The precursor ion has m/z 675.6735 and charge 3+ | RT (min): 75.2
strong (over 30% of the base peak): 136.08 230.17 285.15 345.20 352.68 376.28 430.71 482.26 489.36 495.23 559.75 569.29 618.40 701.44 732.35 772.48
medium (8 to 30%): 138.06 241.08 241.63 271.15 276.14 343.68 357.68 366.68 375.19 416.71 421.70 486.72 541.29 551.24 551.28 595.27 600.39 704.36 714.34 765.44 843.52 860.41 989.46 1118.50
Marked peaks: 376.28: y1 | 489.36: y2 | 618.40: y3 | 765.44: y4 | 345.20: b1 | 482.26: b2 | 241.63: b2 2+ | 569.29: b3 | 285.15: b3 2+ | 732.35: b4 | 366.68: b4 2+ | 860.41: b5 | 430.71: b5 2+ | 989.46: b6 | 495.23: b6 2+ | 1118.50: b7 | 559.75: b7 2+ | 595.27: b8 2+ | 600.39: y3-H2O | 701.44: y4-CH4SO | 772.48: y5-CH4SO | 843.52: y6-CH4SO | 551.28: b3-H2O | 276.14: b3-H2O 2+ | 714.34: b4-H2O | 357.68: b4-H2O 2+ | 421.70: b5-H2O 2+ | 486.72: b6-NH3 2+ | 551.24: b7-NH3 2+ | 541.29: a3 | 704.36: a4 | 136.08: immonium Y | 230.17: intact tag
What it could be:
1) (tmt)-DHSYQEEAAM(ox)ELK(tmt) 99%
Error: +3.0 ppm
Intensity explained: 90%
Source protein: Myelin-oligodendrocyte glycoprotein (Mog, Q61885)
Residues whose order the peaks leave open: none

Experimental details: The sample is from Mus musculus. Experimental condition: material: spinal cord, Triton X-100 insoluble fraction; extract: 0.5% Triton X-100 insoluble fraction. Protease for the digest: trypsin. The instrument in this experiment was Orbitrap Fusion Lumos.